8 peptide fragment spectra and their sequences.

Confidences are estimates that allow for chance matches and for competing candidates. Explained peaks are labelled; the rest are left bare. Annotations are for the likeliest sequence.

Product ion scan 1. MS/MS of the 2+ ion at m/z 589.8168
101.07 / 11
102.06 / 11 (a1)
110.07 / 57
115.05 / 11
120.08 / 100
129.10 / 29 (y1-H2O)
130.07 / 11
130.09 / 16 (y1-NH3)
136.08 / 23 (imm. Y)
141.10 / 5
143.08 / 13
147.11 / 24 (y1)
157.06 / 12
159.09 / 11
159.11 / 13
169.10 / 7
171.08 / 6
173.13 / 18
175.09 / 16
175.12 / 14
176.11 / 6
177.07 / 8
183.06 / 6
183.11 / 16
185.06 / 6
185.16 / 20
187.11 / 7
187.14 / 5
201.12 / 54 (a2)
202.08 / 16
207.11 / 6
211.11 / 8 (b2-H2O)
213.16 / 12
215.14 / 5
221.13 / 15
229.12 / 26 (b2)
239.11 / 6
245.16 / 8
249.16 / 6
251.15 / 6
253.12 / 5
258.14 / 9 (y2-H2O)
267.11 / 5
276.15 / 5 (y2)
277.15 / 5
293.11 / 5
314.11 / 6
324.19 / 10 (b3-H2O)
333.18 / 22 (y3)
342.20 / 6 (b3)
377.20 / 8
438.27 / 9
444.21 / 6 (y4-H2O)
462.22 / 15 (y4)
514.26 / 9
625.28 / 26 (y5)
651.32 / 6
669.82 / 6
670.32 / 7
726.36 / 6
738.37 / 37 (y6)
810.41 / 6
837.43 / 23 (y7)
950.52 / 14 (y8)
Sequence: EVIVLYEGEK (near certain, 99%)

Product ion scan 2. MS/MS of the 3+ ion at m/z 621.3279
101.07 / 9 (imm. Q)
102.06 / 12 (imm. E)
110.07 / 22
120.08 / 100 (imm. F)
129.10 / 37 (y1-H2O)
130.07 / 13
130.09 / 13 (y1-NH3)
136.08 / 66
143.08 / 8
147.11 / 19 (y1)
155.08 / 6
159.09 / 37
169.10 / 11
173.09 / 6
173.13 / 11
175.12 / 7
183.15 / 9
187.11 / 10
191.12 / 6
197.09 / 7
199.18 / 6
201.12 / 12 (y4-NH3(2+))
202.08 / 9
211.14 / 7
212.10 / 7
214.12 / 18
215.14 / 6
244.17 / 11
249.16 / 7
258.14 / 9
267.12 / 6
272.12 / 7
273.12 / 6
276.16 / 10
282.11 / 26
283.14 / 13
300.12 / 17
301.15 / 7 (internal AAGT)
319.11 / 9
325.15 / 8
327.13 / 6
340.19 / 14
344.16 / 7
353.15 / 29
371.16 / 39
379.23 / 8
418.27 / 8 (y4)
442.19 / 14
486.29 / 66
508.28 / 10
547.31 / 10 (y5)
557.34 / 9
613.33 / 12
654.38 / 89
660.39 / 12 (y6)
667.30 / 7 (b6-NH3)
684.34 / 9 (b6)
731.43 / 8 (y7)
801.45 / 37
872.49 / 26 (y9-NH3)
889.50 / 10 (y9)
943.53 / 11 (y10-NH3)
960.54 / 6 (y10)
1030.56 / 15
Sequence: INQDNVFAAGTAIEASLK (very likely, 90%)

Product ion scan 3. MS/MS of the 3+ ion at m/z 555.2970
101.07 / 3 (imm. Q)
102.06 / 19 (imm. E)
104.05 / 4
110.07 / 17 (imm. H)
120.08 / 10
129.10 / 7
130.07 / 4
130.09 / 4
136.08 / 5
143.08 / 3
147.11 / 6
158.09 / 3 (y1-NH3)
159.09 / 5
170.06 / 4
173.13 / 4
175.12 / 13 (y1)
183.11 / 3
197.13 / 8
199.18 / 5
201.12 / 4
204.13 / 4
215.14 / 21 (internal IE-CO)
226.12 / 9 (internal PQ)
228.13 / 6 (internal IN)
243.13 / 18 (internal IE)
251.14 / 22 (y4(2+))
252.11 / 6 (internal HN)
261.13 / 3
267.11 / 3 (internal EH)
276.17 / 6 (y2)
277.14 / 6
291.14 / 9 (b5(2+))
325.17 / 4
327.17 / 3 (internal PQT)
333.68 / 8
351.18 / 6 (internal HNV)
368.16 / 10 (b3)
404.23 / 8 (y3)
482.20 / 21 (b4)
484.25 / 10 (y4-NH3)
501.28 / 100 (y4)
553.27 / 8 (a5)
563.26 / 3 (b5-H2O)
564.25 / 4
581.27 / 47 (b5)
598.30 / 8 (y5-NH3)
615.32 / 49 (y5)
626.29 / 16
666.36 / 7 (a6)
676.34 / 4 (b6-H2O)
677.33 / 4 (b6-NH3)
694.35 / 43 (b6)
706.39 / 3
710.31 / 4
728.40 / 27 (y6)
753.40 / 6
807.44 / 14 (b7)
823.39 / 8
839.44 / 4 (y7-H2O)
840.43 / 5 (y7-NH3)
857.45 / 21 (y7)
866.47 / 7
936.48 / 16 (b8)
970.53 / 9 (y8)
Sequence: TEHNVLIEINPQTR (near certain, 99%)

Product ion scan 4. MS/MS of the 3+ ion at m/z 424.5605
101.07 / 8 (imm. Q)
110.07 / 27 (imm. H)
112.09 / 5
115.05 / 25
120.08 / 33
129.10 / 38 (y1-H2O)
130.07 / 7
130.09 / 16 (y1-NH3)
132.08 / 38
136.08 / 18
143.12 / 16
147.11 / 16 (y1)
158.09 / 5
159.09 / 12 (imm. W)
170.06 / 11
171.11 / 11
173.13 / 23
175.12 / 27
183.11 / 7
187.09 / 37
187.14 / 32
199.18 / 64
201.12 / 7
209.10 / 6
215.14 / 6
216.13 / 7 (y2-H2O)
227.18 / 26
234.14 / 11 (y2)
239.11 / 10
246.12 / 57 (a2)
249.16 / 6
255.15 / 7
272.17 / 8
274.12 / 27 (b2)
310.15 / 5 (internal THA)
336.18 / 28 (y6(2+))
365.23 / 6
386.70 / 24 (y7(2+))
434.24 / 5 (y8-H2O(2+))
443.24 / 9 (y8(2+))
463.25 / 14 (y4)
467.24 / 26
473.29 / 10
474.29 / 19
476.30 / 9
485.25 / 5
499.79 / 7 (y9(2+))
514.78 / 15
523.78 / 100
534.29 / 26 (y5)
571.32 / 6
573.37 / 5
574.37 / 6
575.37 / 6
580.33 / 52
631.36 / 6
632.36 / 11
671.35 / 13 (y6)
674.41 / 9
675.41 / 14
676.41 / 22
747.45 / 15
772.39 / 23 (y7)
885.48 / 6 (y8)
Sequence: SWILTHATQSK (very likely, 90%)

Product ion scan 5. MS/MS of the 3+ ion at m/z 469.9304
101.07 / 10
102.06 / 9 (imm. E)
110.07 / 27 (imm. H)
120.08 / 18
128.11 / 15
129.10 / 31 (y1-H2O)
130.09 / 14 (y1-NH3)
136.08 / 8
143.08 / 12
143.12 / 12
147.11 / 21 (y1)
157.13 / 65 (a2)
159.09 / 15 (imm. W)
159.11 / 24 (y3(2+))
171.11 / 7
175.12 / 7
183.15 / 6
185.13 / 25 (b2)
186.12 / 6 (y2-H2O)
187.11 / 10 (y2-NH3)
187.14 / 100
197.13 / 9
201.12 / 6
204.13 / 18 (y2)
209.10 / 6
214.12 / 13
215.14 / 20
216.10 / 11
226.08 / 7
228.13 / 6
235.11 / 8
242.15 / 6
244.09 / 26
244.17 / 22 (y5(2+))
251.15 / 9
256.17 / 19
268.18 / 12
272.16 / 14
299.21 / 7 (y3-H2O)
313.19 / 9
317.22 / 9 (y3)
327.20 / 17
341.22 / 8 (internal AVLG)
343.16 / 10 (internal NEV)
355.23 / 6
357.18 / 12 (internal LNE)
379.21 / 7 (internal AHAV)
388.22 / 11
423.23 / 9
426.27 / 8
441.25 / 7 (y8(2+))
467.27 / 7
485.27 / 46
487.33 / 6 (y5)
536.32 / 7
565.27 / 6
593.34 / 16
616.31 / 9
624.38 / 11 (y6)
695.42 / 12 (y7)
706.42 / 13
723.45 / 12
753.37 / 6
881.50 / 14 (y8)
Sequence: ALNEVWAHAVLGK (near certain, 99%)

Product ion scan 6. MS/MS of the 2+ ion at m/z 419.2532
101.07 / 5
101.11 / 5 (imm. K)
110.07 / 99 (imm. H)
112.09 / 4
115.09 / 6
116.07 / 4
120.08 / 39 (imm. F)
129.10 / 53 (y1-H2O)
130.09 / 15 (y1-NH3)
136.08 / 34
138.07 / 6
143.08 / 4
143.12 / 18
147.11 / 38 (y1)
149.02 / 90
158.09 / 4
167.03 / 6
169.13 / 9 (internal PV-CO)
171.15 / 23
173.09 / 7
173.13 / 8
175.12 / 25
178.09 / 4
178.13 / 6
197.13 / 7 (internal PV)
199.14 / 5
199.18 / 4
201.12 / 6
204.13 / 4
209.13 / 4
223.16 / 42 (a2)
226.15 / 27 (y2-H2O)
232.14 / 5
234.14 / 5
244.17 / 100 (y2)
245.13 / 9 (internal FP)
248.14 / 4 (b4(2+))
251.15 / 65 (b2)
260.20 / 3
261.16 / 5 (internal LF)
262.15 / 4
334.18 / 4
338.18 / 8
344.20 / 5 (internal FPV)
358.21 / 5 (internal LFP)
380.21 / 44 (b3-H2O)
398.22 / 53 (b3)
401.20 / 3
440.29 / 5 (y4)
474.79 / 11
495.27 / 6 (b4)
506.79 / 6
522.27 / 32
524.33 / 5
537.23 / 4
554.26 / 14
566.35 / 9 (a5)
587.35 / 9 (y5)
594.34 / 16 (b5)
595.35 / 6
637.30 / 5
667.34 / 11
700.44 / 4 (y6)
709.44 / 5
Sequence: HLFPVPK (near certain, 99%)

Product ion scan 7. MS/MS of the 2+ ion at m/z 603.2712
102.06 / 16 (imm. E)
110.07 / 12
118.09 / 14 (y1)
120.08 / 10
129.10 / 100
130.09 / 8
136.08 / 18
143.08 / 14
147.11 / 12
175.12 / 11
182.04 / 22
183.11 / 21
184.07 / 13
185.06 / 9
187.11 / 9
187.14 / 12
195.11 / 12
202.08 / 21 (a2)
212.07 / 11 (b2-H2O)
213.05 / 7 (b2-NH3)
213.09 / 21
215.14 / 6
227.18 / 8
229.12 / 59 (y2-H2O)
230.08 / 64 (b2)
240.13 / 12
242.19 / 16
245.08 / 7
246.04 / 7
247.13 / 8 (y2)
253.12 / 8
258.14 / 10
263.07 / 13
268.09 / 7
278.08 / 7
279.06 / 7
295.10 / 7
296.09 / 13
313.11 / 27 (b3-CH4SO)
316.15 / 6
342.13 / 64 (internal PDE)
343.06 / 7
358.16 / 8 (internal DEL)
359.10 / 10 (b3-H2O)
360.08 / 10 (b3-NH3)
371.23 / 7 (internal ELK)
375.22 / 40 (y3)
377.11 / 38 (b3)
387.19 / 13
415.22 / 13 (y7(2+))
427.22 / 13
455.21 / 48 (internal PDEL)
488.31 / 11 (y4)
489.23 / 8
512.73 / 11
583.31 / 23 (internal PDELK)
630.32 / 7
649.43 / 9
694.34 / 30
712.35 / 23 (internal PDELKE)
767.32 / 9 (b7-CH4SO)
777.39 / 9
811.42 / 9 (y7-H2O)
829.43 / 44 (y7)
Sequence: NDM[+15.9949]PDELKEV (near certain, 99%)

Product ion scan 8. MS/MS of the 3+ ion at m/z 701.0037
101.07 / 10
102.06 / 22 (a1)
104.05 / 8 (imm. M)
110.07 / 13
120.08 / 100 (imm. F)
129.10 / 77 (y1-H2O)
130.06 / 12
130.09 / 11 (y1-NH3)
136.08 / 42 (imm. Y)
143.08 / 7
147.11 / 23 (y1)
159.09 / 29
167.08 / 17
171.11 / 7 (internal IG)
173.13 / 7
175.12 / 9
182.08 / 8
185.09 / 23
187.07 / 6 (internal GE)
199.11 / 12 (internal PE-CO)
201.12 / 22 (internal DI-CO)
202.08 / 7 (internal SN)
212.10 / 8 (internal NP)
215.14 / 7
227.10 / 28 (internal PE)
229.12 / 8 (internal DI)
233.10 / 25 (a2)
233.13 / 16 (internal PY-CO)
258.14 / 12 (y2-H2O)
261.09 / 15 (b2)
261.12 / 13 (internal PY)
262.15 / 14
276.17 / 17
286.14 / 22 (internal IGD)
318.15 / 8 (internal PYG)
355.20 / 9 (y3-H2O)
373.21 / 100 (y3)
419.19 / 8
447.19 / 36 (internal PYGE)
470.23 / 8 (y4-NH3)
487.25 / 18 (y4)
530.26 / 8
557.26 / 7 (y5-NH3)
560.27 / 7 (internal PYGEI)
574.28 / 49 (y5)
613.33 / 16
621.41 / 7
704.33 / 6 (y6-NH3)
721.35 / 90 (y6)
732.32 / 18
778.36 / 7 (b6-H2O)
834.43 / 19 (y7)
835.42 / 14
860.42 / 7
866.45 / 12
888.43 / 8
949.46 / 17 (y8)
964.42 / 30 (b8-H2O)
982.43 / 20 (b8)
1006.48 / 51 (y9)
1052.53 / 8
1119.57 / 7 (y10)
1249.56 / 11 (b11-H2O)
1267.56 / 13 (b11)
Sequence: EMFKPYGEIGDIFSNPEK (near certain, 99%)

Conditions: Sample: Drosophila melanogaster. The proteins underwent trypsin digestion. Mass spectrometer Q Exactive, fragmentation HCD.